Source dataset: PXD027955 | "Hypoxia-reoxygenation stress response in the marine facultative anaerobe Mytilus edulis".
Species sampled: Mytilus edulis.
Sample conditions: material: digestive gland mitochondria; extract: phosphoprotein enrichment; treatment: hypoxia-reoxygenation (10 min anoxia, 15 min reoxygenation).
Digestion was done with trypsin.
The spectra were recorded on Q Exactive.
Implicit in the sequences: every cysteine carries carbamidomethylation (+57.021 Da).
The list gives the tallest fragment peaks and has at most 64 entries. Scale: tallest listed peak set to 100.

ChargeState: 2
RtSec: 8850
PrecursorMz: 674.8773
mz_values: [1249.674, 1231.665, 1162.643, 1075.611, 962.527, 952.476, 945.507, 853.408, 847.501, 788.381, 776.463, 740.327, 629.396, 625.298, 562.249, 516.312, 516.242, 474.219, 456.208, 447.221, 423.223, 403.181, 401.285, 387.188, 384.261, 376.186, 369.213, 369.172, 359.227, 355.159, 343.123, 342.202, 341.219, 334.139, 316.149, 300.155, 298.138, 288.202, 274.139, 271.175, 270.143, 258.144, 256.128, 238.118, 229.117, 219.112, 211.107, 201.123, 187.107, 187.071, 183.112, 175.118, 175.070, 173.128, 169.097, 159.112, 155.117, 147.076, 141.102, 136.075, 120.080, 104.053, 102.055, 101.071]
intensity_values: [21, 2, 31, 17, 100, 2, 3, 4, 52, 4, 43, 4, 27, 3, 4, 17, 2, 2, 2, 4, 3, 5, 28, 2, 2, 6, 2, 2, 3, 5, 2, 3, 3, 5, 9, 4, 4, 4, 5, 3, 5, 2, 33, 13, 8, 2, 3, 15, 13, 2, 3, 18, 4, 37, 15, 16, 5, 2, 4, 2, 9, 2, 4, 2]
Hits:
  VSSIDAFLDLIR | 99%
Theoretical neutral mass: 1347.7398 Da
Share of listed intensity explained: 87%
Backbone bonds with an ion: 11 of 11
Observed mass: 1347.740 Da
Order not fixed by the main ion series: none
Annotation:
ion	m/z
F immonium	120.08
internal SS-CO	147.08
a2	159.11
b2-H2O	169.10
internal SI-CO	173.13
internal SS	175.07
y1	175.12
internal SI-H2O	183.11
internal DA	187.07
b2	187.11
internal SI	201.12
internal AF	219.11
internal ID	229.12
b3-H2O	256.13
y2-NH3	271.18
b3	274.14
y2	288.20
internal SID-H2O	298.14
internal IDA	300.16
internal SID	316.15
internal DAF	334.14
internal LDL	342.20
b4-H2O	369.21
internal FLD	376.19
y3-NH3	384.26
internal SIDA	387.19
y3	401.29
internal SSID	403.18
internal IDAF	447.22
y4	516.31
y5	629.40
y6	776.46
y7	847.50
y8-NH3	945.51
y8	962.53
y9	1075.61
y10	1162.64
y11-H2O	1231.67
y11	1249.67